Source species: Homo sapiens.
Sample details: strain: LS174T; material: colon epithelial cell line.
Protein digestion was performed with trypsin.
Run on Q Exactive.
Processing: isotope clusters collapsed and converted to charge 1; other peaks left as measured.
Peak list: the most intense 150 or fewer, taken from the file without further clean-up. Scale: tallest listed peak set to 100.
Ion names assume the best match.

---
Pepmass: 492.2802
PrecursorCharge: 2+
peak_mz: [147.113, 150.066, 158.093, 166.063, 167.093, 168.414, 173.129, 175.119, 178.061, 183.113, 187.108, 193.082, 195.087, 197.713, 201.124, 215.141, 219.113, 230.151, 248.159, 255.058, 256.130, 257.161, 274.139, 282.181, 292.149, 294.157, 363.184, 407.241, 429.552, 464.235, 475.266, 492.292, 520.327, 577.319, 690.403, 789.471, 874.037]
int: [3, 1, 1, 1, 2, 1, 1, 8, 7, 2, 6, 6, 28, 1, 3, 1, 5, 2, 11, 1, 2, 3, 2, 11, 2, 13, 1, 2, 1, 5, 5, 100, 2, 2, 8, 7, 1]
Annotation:
- 147.113: y(1)
- 248.159: y(2)
- 363.184: y(3)
- 464.235: y(4)
- 577.319: y(5)
- 690.403: y(6)
- 789.471: y(7)
- 195.087: b(2)
- 294.157: b(3)
- 407.241: b(4)
- 520.327: b(5)
- 230.151: y(2)-H2O
- 167.093: a(2)
- 215.141: int. LT
Top hit: GHVILTDTK, 99%
Formula: C43H74N12O14 | Theoretical neutral mass: 982.5447 Da | Precursor error: +1.1 ppm | Intensity explained: 34% | Observed mass: 982.546 Da